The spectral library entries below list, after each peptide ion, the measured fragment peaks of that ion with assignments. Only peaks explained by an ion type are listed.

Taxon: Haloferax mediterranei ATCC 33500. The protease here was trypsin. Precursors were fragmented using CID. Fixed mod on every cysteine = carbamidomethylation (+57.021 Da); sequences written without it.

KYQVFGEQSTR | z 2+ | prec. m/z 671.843
(84.080 | 76) (K-NH3 immonium);(101.108 | 100) (a1);(136.073 | 54) (Y immonium);(375.202 | 41) (int QVF);(491.296 | 26) (a4);(519.299 | 37) (b4);
(526.262 | 32) (y9++);(663.324 | 56) (p-NH3++);(666.371 | 33) (b5);(677.314 | 41) (y6);(824.392 | 81) (y7);(852.423 | 29) (b7);
(923.451 | 51) (y8);(962.460 | 20) (b8-H2O);(1051.523 | 64) (y9);(1214.580 | 52) (y10)
Conf.: 99%

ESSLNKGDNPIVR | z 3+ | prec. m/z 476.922
(60.043 | 19) (S immonium);(70.064 | 58) (P immonium);(84.081 | 13) (K-NH3 immonium);(86.095 | 100) (L/I immonium);(87.055 | 17) (N immonium);(102.055 | 23) (a1);
(175.120 | 18) (y1);(189.086 | 15) (a2);(199.075 | 11) (b2-H2O);(242.666 | 75) (y4++);(274.187 | 17) (y2);(387.271 | 20) (y3);
(415.193 | 11) (int NKGD);(464.211 | 10) (b9-H2O++);(470.920 | 9) (p-H2O+++);(471.259 | 9) (p-H2O+++ iso1);(484.325 | 57) (y4);(506.779 | 42) (y9++);
(598.358 | 14) (y5);(606.836 | 21) (y11++);(607.336 | 27) (y11++ iso1);(770.412 | 17) (y7);(813.373 | 12) (b8-H2O)
Conf.: 99%